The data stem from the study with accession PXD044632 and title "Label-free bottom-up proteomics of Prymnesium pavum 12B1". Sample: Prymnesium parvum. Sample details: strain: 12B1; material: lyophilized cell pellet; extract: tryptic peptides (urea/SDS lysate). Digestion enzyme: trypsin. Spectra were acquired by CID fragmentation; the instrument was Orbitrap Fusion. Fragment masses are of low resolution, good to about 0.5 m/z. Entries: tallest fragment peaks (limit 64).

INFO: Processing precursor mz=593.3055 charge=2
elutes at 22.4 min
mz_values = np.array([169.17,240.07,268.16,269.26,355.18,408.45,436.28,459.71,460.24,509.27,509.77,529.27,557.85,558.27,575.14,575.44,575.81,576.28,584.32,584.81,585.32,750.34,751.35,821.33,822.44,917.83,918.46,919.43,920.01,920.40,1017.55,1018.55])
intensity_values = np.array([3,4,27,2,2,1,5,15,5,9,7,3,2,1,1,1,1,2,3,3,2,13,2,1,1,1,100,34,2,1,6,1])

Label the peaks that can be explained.
m/z 750.34: y8
m/z 918.46: y10
m/z 459.71: y10^2+
m/z 1017.55: y11
m/z 509.27: y11^2+
m/z 557.85: y12^2+
m/z 169.17: b2
m/z 268.16: b3
m/z 436.28: b5
m/z 240.07: a3
m/z 584.32: parent-H2O^2+
m/z 751.35: y8 isotope
m/z 919.43: y10 isotope
m/z 1018.55: y11 isotope

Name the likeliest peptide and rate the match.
{"APVPAPSASSSSK": "very strong, 99%"}

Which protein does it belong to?
Uncharacterized protein (AB1Y20_015074, A0AB34K0B6), residues 223 to 235.

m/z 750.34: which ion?
The signal at m/z 750.34 corresponds to y8, namely the last 8 residues (PSASSSSK), charge 1+.

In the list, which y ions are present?
y8, y10, y11 and y12.